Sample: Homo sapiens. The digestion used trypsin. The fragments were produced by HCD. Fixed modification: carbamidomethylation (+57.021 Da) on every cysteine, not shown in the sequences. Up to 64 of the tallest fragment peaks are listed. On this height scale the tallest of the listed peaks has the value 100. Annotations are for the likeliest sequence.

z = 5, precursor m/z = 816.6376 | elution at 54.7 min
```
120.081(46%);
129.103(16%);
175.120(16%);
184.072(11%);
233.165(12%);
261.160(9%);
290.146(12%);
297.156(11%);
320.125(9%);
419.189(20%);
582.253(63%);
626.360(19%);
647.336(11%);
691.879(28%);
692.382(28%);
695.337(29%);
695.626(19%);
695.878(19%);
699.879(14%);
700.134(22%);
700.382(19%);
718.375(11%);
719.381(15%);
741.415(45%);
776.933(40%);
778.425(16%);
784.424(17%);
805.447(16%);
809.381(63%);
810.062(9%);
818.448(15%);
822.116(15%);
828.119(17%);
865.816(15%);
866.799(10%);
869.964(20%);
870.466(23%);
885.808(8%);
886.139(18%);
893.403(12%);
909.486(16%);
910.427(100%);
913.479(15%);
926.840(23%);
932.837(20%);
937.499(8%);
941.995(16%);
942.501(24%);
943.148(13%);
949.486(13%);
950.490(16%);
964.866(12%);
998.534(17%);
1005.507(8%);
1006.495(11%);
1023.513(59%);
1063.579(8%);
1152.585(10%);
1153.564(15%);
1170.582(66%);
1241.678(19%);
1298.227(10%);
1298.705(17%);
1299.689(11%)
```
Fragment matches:
m/z 175.120: y1 +R
m/z 290.146: y2 +D
m/z 419.189: y3 +E
m/z 582.253: y4 +Y
m/z 695.337: y5 +L
m/z 809.381: y6 +N
m/z 910.427: y7 +T
m/z 1023.513: y8 +L
m/z 1170.582: y9 +F
m/z 626.360: b11^2
m/z 691.879: b12^2 +M
m/z 741.415: b13^2 +V
m/z 776.933: b14^2 +A
m/z 805.447: b15^2 +G
m/z 869.964: b16^2 +E
m/z 913.479: b17^2 +S
m/z 941.995: b18^2 +G
m/z 998.534: b19^2 +L
m/z 1241.678: b24^2
m/z 828.119: b24^3
m/z 1298.227: b25^2 +I
m/z 865.816: b25^3
m/z 932.837: b27^3 +NS
m/z 893.403: y7-17
m/z 1005.507: y8-18
m/z 1006.495: y8-17
m/z 1153.564: y9-17
m/z 233.165: int. LF-28
m/z 261.160: int. LF
m/z 320.125: int. GFD
m/z 120.081: immonium F
m/z 692.382: b12^2 13C
m/z 870.466: b16^2 13C
m/z 942.501: b18^2 13C
Possible identities:
1. KSVKKGFDFTLMVAGESGLGKSTLINSLFLTNLYEDR (confidence 99%)
PTMs: none
Calculated mass: 4078.1449 Da
Explained intensity: 68%
From protein: Septin-1 (SEPTIN1, Q8WYJ6)
Protein positions: 23-59
Order not fixed by the main ion series: K1-L11, G20-L24, N26-S27